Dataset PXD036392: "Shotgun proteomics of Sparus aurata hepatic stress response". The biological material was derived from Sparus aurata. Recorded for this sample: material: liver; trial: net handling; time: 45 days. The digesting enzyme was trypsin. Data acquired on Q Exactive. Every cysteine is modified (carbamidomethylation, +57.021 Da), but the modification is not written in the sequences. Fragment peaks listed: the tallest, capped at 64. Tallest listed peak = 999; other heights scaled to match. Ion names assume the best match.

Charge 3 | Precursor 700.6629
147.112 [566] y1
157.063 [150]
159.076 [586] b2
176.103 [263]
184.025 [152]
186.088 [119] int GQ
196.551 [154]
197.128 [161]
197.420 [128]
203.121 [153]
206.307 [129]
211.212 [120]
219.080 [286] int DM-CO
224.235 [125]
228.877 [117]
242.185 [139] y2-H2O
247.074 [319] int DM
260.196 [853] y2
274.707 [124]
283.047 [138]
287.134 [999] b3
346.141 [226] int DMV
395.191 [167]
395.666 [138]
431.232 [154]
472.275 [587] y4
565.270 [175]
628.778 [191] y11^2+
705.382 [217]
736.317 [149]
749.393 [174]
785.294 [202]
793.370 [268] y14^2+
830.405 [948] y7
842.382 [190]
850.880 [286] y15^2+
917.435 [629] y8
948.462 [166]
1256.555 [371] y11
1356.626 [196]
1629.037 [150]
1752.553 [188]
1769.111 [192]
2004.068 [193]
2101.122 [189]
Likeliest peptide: TGQIDMVVSDHSPCTPDLK (0.99)
Modifications: only the fixed ones
Elemental formula: C87H142N24O32S2
Explained intensity: 61%
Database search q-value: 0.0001
Protein's organism: Sparus aurata
Neutral mass: 2098.967 Da
Stretches of unproven order: T1-G2, M6-V8, S9-H11, P13-T15, P16-D17